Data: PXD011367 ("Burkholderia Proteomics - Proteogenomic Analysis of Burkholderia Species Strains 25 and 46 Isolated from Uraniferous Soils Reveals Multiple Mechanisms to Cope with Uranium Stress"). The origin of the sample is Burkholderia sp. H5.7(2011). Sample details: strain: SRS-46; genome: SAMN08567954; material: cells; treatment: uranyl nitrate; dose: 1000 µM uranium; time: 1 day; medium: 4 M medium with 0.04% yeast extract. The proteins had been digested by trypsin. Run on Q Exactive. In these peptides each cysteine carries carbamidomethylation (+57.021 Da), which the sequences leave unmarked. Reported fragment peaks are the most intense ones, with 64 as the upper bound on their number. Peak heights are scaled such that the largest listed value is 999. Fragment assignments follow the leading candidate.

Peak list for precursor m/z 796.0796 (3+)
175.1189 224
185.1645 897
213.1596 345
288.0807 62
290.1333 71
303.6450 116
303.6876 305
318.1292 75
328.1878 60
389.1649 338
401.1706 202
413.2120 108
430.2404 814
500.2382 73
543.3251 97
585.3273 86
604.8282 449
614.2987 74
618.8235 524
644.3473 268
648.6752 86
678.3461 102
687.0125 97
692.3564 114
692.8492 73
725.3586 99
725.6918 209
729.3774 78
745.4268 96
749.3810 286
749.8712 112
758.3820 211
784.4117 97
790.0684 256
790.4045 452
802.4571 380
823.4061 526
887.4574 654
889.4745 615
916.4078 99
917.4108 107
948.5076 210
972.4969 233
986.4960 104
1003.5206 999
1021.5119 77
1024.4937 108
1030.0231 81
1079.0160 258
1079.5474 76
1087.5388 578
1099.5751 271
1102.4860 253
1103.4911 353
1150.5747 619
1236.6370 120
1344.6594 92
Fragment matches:
175.1189 → y1
430.2404 → y4
543.3251 → y5
745.4268 → y7
889.4745 → y9
1003.5206 → y10
1150.5747 → y11
1344.6594 → y13
729.3774 → y14^2
823.4061 → y16^2
887.4574 → y17^2
972.4969 → y19^2
1030.0231 → y20^2
687.0125 → y20^3
1087.5388 → y21^2
725.3586 → y21^3
758.3820 → y22^3
213.1596 → b2
328.1878 → b3
500.2382 → b5
1099.5751 → b11
1236.6370 → b12
618.8235 → b12^2
692.3564 → b13^2
749.3810 → b14^2
413.2120 → y4-NH3
986.4960 → y10-NH3
1021.5119 → y20-NH3^2
1079.0160 → y21-NH3^2
185.1645 → a2
790.0684 → precursor-H2O^3
790.4045 → precursor-NH3^3
288.0807 → int. DDG
725.6918 → y21^3 13C
Top candidate: LVDDGIKGMLGHFNSGTTIPASR
Certainty: 0.99
Theoretical neutral mass: 2385.2111 Da
Mass error: +2.5 ppm
Cleavages seen: 17 of 22
Observed mass: 2385.217 Da
Order not fixed by the main ion series: G8-M9, S15-G16, P20-S22